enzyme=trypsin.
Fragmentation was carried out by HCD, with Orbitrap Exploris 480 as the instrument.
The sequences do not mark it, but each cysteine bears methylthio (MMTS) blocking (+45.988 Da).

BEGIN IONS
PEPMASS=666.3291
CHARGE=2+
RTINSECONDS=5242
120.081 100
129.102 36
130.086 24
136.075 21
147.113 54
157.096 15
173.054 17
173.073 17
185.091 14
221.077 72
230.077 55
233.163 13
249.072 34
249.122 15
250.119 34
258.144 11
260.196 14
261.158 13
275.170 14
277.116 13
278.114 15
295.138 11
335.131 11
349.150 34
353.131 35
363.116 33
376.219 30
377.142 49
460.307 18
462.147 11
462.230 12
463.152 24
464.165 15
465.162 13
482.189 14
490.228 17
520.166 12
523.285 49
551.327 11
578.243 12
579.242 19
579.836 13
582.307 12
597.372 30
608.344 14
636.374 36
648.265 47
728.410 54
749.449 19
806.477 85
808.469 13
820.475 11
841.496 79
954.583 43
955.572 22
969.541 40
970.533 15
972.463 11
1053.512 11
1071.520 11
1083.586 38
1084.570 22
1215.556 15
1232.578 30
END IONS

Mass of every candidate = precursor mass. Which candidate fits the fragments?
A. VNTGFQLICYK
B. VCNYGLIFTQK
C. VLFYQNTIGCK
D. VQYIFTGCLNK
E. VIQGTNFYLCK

Choice B (VCNYGLIFTQK). Matched b and y fragment ions: 2 for A, 12 for B, 4 for C, 4 for D and 2 for E.

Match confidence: very strong
What each peak is: 120.081 immonium F, 129.102 y1-H2O, 130.086 y1-NH3, 136.075 immonium Y, 147.113 y1, 221.077 a2, 233.163 internal-IF-CO, 249.072 b2, 249.122 internal-FT, 250.119 internal-NY-CO, 258.144 y2-NH3, 261.158 internal-IF, 275.170 y2, 278.114 internal-NY, 363.116 b3, 376.219 y3, 523.285 y4, 636.374 y5, 749.449 y6, 806.477 y7, 969.541 y8, 1083.586 y9, 1215.556 y10-NH3, 1232.578 y10
Likely also present: DGGFLLMHTVLK, charge 2, m/z 665.87; its peaks: 173.054 b2, 230.077 b3, 260.196 y2, 377.142 b4, 490.228 b5, 597.372 y5, 728.410 y6, 841.496 y7, 954.583 y8, 972.463 b9